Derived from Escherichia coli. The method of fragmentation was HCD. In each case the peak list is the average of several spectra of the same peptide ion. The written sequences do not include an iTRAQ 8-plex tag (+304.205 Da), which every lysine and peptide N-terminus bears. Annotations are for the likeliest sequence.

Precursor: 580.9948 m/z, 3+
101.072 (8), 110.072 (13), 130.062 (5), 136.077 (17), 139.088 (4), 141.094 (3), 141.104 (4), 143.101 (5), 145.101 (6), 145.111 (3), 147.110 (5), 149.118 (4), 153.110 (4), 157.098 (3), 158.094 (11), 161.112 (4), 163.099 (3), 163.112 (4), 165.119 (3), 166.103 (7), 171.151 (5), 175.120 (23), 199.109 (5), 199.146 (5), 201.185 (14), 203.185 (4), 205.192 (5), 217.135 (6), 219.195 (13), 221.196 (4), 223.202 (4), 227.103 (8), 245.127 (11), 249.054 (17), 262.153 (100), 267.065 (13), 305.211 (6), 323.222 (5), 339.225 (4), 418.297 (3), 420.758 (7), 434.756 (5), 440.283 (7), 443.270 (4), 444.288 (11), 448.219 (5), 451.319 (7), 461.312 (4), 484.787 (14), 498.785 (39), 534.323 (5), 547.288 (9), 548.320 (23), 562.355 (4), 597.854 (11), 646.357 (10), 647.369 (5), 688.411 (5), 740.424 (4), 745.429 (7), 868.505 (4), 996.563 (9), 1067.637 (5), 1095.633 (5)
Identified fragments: y1 at 175.120, y2 at 262.153, y4 at 448.219, y5 at 547.288, y6 at 646.357, y7 at 745.429, b4 at 868.505, b4++ at 434.756, b5 at 996.563, b5++ at 498.785, b6 at 1095.633, b6++ at 548.320, b7++ at 597.854, b10++ at 740.424, y1-NH3 at 158.094, y2-NH3 at 245.127, b3-NH3 at 688.411, a6 at 1067.637, internal VV-CO at 171.151, internal VV at 199.146, imm. Q at 101.072, imm. Y at 136.077, intact tag at 305.211, y6 iso1 at 647.369
Likeliest peptide: RPFYQVVVADSR [0.99]
PTMs: only the fixed ones